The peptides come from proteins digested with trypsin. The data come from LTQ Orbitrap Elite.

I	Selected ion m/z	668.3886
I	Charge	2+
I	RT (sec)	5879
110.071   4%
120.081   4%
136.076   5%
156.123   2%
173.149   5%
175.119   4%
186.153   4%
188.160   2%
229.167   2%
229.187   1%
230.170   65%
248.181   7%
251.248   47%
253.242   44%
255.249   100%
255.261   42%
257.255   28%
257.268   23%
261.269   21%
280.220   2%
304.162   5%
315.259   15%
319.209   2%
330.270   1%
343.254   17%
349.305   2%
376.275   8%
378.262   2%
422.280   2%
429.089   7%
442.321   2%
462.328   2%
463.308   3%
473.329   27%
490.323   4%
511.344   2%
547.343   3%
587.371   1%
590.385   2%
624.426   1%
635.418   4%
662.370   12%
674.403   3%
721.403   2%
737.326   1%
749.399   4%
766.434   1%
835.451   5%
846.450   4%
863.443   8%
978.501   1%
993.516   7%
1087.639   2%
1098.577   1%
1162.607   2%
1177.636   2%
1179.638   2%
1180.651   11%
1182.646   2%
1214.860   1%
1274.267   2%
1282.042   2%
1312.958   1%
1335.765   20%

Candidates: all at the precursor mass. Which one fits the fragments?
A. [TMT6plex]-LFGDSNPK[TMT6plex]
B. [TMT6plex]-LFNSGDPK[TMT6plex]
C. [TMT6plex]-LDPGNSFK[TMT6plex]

[TMT6plex]-LFGDSNPK[TMT6plex], listed as A. The b and y ions that match come to 12 for A, 7 for B and 3 for C.

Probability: 99%
Identified fragments:
* 120.081 = F immonium
* 230.170 = tag ion
* 315.259 = a_1
* 343.254 = b_1
* 376.275 = y_1
* 462.328 = a_2
* 473.329 = y_2
* 490.323 = b_2
* 547.343 = b_3
* 587.371 = y_3
* 662.370 = b_4
* 674.403 = y_4
* 721.403 = a_5
* 749.399 = b_5
* 835.451 = a_6
* 846.450 = y_6
* 863.443 = b_6
* 993.516 = y_7
* 1335.765 = precursor